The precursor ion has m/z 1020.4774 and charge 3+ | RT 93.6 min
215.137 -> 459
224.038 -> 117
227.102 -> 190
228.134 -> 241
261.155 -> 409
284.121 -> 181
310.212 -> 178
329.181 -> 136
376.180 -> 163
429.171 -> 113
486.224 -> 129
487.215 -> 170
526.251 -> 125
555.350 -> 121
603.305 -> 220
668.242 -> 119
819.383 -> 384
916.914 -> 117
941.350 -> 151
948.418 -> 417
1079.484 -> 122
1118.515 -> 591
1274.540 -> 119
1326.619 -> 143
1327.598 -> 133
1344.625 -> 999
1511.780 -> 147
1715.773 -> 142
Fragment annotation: 261.16 y2, 376.18 y3, 603.31 y5, 819.38 y7, 948.42 y8, 1118.52 y10, 1344.63 y12, 215.14 b2, 555.35 b5, 1715.77 b15, 486.22 y4-H2O, 487.22 y4-NH3, 1326.62 y12-H2O, 1327.60 y12-NH3, 310.21 b3-H2O, 227.10 internal-PE, 228.13 internal-LN, 284.12 internal-PEG, 329.18 internal-TLN, 526.25 internal-PEGLE
Ranked matches:
1. LTLNLGYSHPVEM[Oxidation]EDPEGLESEVQDNK | 90%
Calculated monoisotopic mass: 3058.4077 Da
Bonds covered: 9 of 26
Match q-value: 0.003
Measured neutral mass: 3058.410 Da
Order taken from the database: L1-T2, L3-L5, G6-D15, P16-E17, G18-L19, S21-E22, V23-Q24, N26-K27

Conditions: Conditions of this sample: organism: human gut metagenome; material: feces. The sample was digested using trypsin. The instrument used was Q Exactive HF.